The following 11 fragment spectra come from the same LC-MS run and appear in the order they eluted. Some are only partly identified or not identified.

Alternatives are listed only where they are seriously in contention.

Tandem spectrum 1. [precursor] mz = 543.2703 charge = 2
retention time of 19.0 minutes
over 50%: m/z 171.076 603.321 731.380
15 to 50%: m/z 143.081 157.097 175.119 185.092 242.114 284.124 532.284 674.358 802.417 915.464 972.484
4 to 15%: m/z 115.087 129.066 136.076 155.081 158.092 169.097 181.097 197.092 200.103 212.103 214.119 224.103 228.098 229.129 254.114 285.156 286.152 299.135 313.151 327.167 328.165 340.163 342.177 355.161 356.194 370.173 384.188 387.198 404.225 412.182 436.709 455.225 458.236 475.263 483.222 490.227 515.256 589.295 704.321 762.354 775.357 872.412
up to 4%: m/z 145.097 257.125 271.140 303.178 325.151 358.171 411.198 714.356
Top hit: none found

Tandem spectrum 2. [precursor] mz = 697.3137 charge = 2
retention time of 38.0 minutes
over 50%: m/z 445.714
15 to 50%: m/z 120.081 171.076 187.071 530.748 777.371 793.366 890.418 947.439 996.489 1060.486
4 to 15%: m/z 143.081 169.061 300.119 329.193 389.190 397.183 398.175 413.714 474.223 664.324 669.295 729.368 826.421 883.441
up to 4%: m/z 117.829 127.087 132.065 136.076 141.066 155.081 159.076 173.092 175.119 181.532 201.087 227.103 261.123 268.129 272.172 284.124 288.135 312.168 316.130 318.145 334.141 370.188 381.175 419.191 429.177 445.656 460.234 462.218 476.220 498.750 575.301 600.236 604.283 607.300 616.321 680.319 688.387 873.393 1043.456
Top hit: EGFP[Oxidation]GP[Oxidation]P[Oxidation]GFMGPR
ID confidence: 75%
Identified fragments: 120.081 immonium F | 127.087 int(GP-CO) | 143.081 int(P[Oxidation]G-CO) | 155.081 int(GP) | 159.076 a2 | 169.061 b2-H2O | 171.076 int(P[Oxidation]G) | 175.119 y1 | 187.071 b2 | 227.103 int(P[Oxidation]P[Oxidation]) | 261.123 int(FP[Oxidation]) | 272.172 y2 | 284.124 int(P[Oxidation]GP[Oxidation]) | 312.168 y3-NH3 | 316.130 b3-H2O | 318.145 int(GFP[Oxidation]) | 329.193 y3 | 334.141 b3 | 389.190 y7++ | 429.177 b4-H2O | 445.714 y8++ | 460.234 y4 | 474.223 y9++ | 530.748 y10++ | 604.283 y11++ | 607.300 y5 | 664.324 y6 | 777.371 y7 | 873.393 y8-NH3 | 890.418 y8 | 947.439 y9 | 1043.456 y10-NH3 | 1060.486 y10

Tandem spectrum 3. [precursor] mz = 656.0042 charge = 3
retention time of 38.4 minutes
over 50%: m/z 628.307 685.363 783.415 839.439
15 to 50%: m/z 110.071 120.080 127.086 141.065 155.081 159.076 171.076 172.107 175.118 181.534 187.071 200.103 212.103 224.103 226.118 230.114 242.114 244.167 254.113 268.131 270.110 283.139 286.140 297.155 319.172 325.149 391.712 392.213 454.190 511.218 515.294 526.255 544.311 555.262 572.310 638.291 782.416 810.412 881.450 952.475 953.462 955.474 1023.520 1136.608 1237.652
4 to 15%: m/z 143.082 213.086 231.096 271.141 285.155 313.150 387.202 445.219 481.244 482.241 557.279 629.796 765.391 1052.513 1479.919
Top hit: QAAASATQTIAAAQ[Deamidated]HAASAPK
ID confidence: 98%
Intensity explained: 28%; Bond coverage: 10 of 20; Protein match: Talin-1 (Tln1, P26039); Residues the ladder does not order: Q1-A2, A4-Q8, Q14-H15, A16-A19, P20-K21
Identified fragments: 110.071 immonium H | 172.107 a2 | 200.103 b2 | 212.103 int(AAS-H2O) | 230.114 int(AAS) | 244.167 y2 | 254.113 b3-NH3 | 271.141 b3 | 325.149 b4-NH3 | 482.241 b6-H2O | 544.311 y6 | 810.412 y8 | 839.439 y18-H2O++ | 881.450 y9 | 952.475 y10 | 1023.520 y11 | 1136.608 y12 | 1237.652 y13

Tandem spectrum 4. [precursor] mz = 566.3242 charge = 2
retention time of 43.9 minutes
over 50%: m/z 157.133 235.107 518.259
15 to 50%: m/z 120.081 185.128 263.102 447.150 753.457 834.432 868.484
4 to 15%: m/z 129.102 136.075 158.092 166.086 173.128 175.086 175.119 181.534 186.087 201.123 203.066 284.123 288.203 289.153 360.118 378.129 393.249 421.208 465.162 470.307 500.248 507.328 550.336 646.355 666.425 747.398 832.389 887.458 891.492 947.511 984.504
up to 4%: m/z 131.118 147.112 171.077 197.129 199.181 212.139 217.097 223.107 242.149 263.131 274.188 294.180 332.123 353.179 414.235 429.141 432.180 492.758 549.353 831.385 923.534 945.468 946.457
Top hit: AILSTKPPGTF
ID confidence: 99%
Intensity explained: 38%; Bond coverage: 7 of 10; Protein match: Signal transducer and activator of transcription 3 (Stat3, P42227); Residues the ladder does not order: A1-I2, P8-T10
Identified fragments: 120.081 immonium F | 157.133 a2 | 166.086 y1 | 185.128 b2 | 353.179 int(PPGT) | 414.235 int(STKP) | 421.208 y4 | 500.248 y5-H2O | 518.259 y5 | 646.355 y6 | 747.398 y7 | 834.432 y8 | 947.511 y9

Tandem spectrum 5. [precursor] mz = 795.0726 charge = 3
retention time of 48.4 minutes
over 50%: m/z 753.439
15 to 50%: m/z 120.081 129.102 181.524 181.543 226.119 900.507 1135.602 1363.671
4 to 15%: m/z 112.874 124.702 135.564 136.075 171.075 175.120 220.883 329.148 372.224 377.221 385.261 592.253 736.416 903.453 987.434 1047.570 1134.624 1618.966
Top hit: KNVN[Deamidated]ISYTVNDSFFPQRPQK
ID confidence: 65%
Not ruled out: KN[Deamidated]VNISYTVNDSFFPQRPQK (prob. 20%)
Protein match: Carboxylesterase 3A (Ces3a, Q63880)
Identified fragments, assuming the first: 120.081 immonium F | 129.102 y1-H2O | 136.075 immonium Y | 226.119 b2-NH3 | 372.224 y3 | 377.221 y6++ | 736.416 y6-NH3 | 753.439 y6 | 900.507 y7 | 903.453 b8-H2O | 1047.570 y8 | 1363.671 y11

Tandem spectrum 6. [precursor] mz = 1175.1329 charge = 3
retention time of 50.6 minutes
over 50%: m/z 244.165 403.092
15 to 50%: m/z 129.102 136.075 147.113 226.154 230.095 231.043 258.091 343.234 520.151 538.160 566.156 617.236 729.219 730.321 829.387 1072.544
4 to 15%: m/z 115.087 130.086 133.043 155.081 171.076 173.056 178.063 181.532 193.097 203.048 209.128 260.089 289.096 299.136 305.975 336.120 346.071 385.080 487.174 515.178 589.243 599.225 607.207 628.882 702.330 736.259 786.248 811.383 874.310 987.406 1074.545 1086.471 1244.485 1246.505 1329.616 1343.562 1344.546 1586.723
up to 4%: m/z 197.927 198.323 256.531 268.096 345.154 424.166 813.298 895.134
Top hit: C[Pyro-carbamidomethyl]SDGYYGDSTLGTSSDC[Carbamidomethyl]QPC[Carbamidomethyl]PC[Carbamidomethyl]PGGSSC[Carbamidomethyl]AIVPK
ID confidence: 40%
Identified fragments: 129.102 y1-H2O | 130.086 y1-NH3 | 133.043 immonium C(cam) | 136.075 immonium Y | 147.113 y1 | 155.081 int(PG) | 173.056 int(DG) | 203.048 a2 | 226.154 y2-H2O | 230.095 int(PC[Carbamidomethyl]-CO) | 231.043 b2 | 244.165 y2 | 258.091 int(PC[Carbamidomethyl]) | 260.089 int(SDG) | 289.096 int(C[Carbamidomethyl]Q) | 299.136 int(PGGS) | 336.120 int(DGY) | 343.234 y3 | 346.071 b3 | 385.080 b4-H2O | 403.092 b4 | 515.178 int(PC[Carbamidomethyl]PC[Carbamidomethyl]) | 538.160 a5 | 566.156 b5 | 729.219 b6 | 786.248 b7 | 1072.544 y11 | 1586.723 y15

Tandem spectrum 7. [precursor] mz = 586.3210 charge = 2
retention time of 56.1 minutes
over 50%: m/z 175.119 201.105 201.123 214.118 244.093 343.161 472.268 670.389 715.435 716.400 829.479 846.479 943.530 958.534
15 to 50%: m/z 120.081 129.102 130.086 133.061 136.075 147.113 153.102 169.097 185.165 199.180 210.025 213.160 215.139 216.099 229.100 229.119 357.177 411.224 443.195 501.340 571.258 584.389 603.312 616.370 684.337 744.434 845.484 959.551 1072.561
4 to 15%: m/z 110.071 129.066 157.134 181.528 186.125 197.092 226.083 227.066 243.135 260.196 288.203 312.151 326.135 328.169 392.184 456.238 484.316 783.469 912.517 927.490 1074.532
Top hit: VNEILS[Formyl]ALER
ID confidence: 85%
Intensity explained: 26%; Bond coverage: 6 of 9; Protein match: EMILIN-1 (Emilin1, Q99K41); Residues the ladder does not order: S6-E9
Identified fragments: 175.119 y1 | 186.125 a2 | 197.092 b2-NH3 | 214.118 b2 | 326.135 b3-NH3 | 343.161 b3 | 357.177 int(NEI) | 456.238 b4 | 603.312 y5 | 716.400 y6 | 829.479 y7 | 958.534 y8 | 1072.561 y9

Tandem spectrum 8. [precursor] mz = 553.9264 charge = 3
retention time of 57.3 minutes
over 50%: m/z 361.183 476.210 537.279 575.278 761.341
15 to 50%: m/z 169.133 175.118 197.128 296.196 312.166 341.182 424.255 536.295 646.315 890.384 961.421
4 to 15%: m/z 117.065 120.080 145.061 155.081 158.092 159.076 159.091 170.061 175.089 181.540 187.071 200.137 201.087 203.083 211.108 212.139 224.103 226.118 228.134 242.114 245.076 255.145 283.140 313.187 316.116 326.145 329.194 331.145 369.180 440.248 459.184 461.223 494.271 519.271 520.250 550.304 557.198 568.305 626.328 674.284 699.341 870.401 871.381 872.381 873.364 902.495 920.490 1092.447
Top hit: GSPVVQMAEDAVDGER
ID confidence: 99%
Intensity explained: 72%; Bond coverage: 13 of 15; Protein match: Complement C3 (C3, P01027); Residues the ladder does not order: G1-S2, G14-E15
Identified fragments: 117.065 a2 | 145.061 b2 | 158.092 y1-NH3 | 159.076 int(DA-CO) | 169.133 int(PV-CO) | 175.089 int(MA-CO) | 175.118 y1 | 187.071 int(DA) | 197.128 int(PV) | 201.087 int(AE) | 203.083 int(MA) | 224.103 b3-H2O | 228.134 int(VQ) | 242.114 b3 | 245.076 int(ED) | 296.196 int(PVV) | 313.187 a4 | 316.116 int(AED) | 331.145 int(QMA) | 341.182 b4 | 361.183 y3 | 424.255 int(PVVQ) | 440.248 b5 | 459.184 y4-NH3 | 476.210 y4 | 550.304 b6-H2O | 568.305 b6 | 575.278 y5 | 626.328 int(PVVQMA) | 646.315 y6 | 699.341 b7 | 761.341 y7 | 872.381 y8-H2O | 873.364 y8-NH3 | 890.384 y8 | 961.421 y9

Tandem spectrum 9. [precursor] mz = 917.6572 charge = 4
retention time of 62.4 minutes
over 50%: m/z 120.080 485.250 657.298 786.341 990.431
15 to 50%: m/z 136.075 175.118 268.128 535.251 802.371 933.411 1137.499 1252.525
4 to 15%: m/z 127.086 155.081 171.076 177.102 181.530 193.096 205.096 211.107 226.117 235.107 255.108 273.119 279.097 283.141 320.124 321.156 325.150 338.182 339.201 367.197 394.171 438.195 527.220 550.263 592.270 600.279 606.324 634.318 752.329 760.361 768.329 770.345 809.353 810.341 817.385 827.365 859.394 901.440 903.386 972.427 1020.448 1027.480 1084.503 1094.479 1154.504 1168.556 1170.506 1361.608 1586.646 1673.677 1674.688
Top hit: GSQGSQGPAGPP[Oxidation]GPP[Oxidation]GPP[Oxidation]GPP[Oxidation]GVSGGGYDFGFEGDFYR
ID confidence: 30%
Identified fragments: 120.080 immonium F | 127.086 int(GP-CO) | 136.075 immonium Y | 155.081 int(GP) | 171.076 int(P[Oxidation]G) | 175.118 y1 | 177.102 int(FG-CO) | 205.096 int(FG) | 211.107 int(PP[Oxidation]) | 226.117 int(GPA) | 255.108 b3-H2O | 268.128 int(GPP[Oxidation]) | 273.119 b3 | 279.097 int(YD) | 283.141 int(QGP) | 320.124 int(DFG) | 321.156 y2-NH3 | 325.150 int(GPP[Oxidation]G) | 338.182 y2 | 367.197 int(PP[Oxidation]GV) | 438.195 int(P[Oxidation]GPP[Oxidation]G) | 485.250 y3 | 527.220 b6-H2O | 535.251 int(PP[Oxidation]GPP[Oxidation]G) | 600.279 y4 | 657.298 y5 | 752.329 b9-H2O | 768.329 y6-H2O | 770.345 b9 | 786.341 y6 | 809.353 b10-H2O | 810.341 b10-NH3 | 827.365 b10 | 933.411 y7 | 972.427 y8-H2O | 990.431 y8 | 1020.448 y19++ | 1094.479 b13 | 1137.499 y9 | 1252.525 y10 | 1361.608 b16 | 1586.646 y14 | 1673.677 y15 | 1674.688 y15 isotope

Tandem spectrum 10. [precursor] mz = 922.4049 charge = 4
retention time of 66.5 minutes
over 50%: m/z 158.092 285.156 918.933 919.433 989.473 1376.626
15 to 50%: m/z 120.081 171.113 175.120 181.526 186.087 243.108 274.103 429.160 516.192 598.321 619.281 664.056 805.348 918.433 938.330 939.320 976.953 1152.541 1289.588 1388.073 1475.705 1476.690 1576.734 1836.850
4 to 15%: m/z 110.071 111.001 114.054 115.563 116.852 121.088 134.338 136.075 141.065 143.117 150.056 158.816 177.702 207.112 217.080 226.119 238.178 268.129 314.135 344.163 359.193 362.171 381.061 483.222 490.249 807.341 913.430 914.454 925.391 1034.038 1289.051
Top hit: NAVSEGLNQPTDDSC[Carbamidomethyl]FDPYTVSHYAIGEEWER
ID confidence: 90%
Intensity explained: 74%; Bond coverage: 15 of 31; Protein match: Fibronectin (Fn1, P11276); Residues the ladder does not order: N1-A2, S4-Q9, P10-D17, P18-Y19, G27-E28, W30-E31
Identified fragments: 110.071 immonium H | 120.081 immonium F | 136.075 immonium Y | 143.117 int(AV-CO) | 158.092 a2 | 171.113 int(AV) | 175.120 y1 | 186.087 b2 | 217.080 int(SE) | 226.119 int(QP) | 243.108 int(NQ) | 268.129 b3-NH3 | 274.103 int(SEG) | 285.156 b3 | 314.135 int(PTD) | 344.163 int(PYT-H2O) | 362.171 int(PYT) | 429.160 int(PTDD) | 483.222 b5-H2O | 490.249 y3 | 516.192 int(PTDDS) | 619.281 y4 | 805.348 y6 | 913.430 b9 | 918.433 y7 | 918.933 y15++ | 919.433 y15++ isotope | 925.391 y23+++ | 989.473 y8 | 1152.541 y9 | 1289.588 y10 | 1376.626 y11 | 1475.705 y12 | 1576.734 y13 | 1836.850 y15

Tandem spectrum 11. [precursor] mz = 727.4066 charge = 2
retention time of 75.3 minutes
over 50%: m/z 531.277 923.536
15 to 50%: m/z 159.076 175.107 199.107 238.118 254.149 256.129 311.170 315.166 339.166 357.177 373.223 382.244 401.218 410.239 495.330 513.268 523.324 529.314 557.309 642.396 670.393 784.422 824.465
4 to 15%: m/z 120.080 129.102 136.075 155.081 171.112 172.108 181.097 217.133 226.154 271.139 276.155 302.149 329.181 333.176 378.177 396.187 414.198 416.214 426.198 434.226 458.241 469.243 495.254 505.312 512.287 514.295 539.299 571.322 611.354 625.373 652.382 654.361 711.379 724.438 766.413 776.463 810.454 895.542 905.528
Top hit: FPGVGVLPGVPTGTGV
ID confidence: 99%
Intensity explained: 76%; Bond coverage: 11 of 15; Residues the ladder does not order: F1-G3, P8-G9, G15-V16
Identified fragments: 120.080 immonium F | 155.081 int(PG) | 159.076 int(TG) | 171.112 int(PT-CO) | 175.107 y2 | 181.097 int(PT-H2O) | 199.107 int(PT) | 217.133 a2 | 238.118 int(PTG-H2O) | 254.149 int(PGV) | 256.129 int(PTG) | 276.155 y3 | 302.149 b3 | 311.170 int(PGVG) | 315.166 y4-H2O | 333.176 y4 | 357.177 int(PTGT) | 373.223 a4 | 401.218 b4 | 410.239 int(PGVGV) | 414.198 int(PTGTG) | 416.214 y5-H2O | 434.226 y5 | 458.241 b5 | 513.268 y6-H2O | 523.324 int(PGVGVL) | 529.314 a6 | 531.277 y6 | 539.299 b6-H2O | 557.309 b6 | 642.396 a7 | 652.382 b7-H2O | 670.393 b7 | 766.413 y9-H2O | 784.422 y9 | 824.465 b9 | 895.542 a10 | 905.528 b10-H2O | 923.536 b10

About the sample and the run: Species sampled: Mus musculus. Conditions of this sample: material: liver extracellular matrix scaffold; genotype: wild type (Mfap2+/+ littermate); treatment: carbon tetrachloride (CCl4) injection; time: 8 weeks of CCl4; extract: decellularized insoluble matrix, in-solution digest. Proteolysis: trypsin. The measurements used LTQ Orbitrap Elite as the mass spectrometer and HCD for fragmentation.